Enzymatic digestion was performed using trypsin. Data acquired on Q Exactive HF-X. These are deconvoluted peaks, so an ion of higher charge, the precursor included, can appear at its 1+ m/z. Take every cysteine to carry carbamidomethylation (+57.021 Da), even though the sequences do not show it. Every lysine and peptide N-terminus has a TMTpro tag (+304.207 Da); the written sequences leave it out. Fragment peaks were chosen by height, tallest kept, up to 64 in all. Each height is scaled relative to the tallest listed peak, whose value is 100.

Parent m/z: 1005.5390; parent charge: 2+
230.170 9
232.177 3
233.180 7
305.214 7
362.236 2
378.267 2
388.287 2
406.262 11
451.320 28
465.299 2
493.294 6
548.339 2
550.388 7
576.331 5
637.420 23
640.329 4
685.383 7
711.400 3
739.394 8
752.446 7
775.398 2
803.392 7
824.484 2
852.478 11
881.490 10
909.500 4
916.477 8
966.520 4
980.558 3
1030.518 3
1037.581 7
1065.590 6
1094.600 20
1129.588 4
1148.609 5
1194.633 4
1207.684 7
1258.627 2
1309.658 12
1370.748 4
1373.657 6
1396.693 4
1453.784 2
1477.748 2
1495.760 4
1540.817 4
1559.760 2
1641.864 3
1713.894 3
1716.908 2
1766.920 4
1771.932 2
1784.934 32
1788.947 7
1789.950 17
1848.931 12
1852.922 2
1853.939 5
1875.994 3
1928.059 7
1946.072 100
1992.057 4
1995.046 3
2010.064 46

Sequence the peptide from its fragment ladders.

With m/z 1005.5390 and charge 2+, the precursor has a neutral mass of 2009.063 Da.

y ions read from the C-terminal end; the starting point is water plus a proton (19.018):
y1 451.320: +432.302 = K(+304.21)
y2 550.388: +99.068 = V
y3 637.420: +87.032 = S
y4 752.446: +115.026 = D
y5 881.490: +129.044 = E
y6 980.558: +99.068 = V
y7 1037.581: +57.023 = G
y8 1094.600: +57.019 = G
y9 1207.684: +113.084 = L/I
y10 1370.748: +163.064 = Y
Gap between the last y ion and the whole peptide (MH+): 639.32 = a gap, left open

b ions, from the N-terminus, starting at a proton (1.007):
b1 406.262: +405.255 = T with the terminal +304.21
b2 493.294: +87.032 = S
b3 640.329: +147.035 = M(+15.99)
b4 803.392: +163.063 = Y
b5 916.477: +113.085 = L/I
b(n) 1030.518: +114.041 = maybe N, or G + G
b(n) 1129.588: +99.070 = V
b(n) 1258.627: +129.039 = E
b(n) 1373.657: +115.030 = D
b(n) 1559.760: +186.103 = maybe S + V; order not shown
From the final b ion to the full peptide (MH+, water subtracted): 432.30 = K(+304.21)

The peptide in the match is TSM(ox)YLGGVEDSVK, at 2009.064 Da by calculation. The masses do not tell L from I, so that choice is not read from the ladders.

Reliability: almost certain, 99%
Marked peaks: 2010.064 [p]; 451.320 [y1]; 637.420 [y3]; 1094.600 [y8]; 1309.658 [b10-CH4SO]; 406.262 [b1]; 852.478 [b5-CH4SO]; 881.490 [y5]; 739.394 [b4-CH4SO]; 916.477 [b5]; 1037.581 [y7]; 803.392 [b4]; 752.446 [y4]; 1207.684 [y9]; 305.214 [cleaved tag]; 550.388 [y2]; 493.294 [b2]; 1373.657 [b10]; 1065.590 [b8-CH4SO]; 576.331 [b3-CH4SO]; 640.329 [b3]; 1370.748 [y10]; 909.500 [b6-CH4SO]; 1194.633 [b9-CH4SO]; 1495.760 [b12-CH4SO]; 966.520 [b7-CH4SO]; 1129.588 [b8]; 1540.817 [y12-CH4SO]; 1396.693 [b11-CH4SO]; 1030.518 [b7]; 980.558 [y6]; 775.398 [a4]; 1258.627 [b9]; 1453.784 [y11-CH4SO]; 378.267 [a1]; 1559.760 [b12]; 465.299 [a2]